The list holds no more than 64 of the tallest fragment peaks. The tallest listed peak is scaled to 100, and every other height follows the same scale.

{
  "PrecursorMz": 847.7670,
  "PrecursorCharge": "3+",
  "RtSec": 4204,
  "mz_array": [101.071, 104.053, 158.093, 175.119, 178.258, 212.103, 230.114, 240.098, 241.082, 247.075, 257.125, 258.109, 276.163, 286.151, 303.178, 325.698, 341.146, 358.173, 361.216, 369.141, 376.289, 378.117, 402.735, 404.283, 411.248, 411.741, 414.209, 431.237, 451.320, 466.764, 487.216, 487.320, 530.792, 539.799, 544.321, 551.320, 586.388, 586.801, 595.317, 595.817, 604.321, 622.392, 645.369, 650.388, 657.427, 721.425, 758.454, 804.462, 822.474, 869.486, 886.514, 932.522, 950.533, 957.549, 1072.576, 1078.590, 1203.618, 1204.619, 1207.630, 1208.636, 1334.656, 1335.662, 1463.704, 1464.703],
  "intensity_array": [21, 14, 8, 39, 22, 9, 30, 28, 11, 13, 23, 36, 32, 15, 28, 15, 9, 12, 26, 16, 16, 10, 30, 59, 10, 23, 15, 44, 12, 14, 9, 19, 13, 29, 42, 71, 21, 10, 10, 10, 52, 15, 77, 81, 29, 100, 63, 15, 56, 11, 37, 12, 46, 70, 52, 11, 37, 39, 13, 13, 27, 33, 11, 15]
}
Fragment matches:
y1 175.12
y2 303.18
y3 431.24
y4 544.32
y5 645.37
y6 758.45
y7 886.51
y8 957.55
y9 1072.58
y10 1203.62
y11 1334.66
y12 1463.70
b1 404.28
b2 551.32
b3 650.39
b4 721.43
b5 822.47
b6 950.53
b7 1078.59
b8 1207.63
y1-NH3 158.09
y2-NH3 286.15
y3-NH3 414.21
y7-NH3 869.49
b2-CH4SO 487.32
b3-CH4SO 586.39
b4-CH4SO 657.43
b5-H2O 804.46
b6-H2O 932.52
a1 376.29
a3 622.39
int. TQ-H2O 212.10
int. TQ 230.11
int. QE-H2O 240.10
int. MD 247.08
int. QQ 257.13
int. QE 258.11
int. TQQ 358.17
int. MMD 378.12
int. TQQE 487.22
imm. Q 101.07
imm. M 104.05
y10 isotope 1204.62
b8 isotope 1208.64
y11 isotope 1335.66
y12 isotope 1464.70
First choice: [TMTpro]-VM[Oxidation]VATQQEMMDAQLTLQQR (prob. 0.99)
Modifications: a TMTpro tag on the N-terminus and oxidation on M2 | Elemental formula: C99[13C]7H182N28[15N]2O35S3 | Monoisotopic mass: 2540.2722 Da | Precursor mass error: +2.8 ppm | Explained intensity: 81% | Bond coverage: 18 of 18 | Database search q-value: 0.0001 | Residues the ladder does not order: none

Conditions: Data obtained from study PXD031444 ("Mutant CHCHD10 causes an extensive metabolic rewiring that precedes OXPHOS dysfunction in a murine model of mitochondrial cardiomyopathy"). Taxon: Mus musculus. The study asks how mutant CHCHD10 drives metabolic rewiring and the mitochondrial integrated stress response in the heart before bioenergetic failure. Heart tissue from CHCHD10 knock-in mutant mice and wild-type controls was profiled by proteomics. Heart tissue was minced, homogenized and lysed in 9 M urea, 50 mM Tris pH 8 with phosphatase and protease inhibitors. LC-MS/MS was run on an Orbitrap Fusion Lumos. Digestion of the proteins employed trypsin. Acquisition: HCD on Orbitrap Fusion Lumos.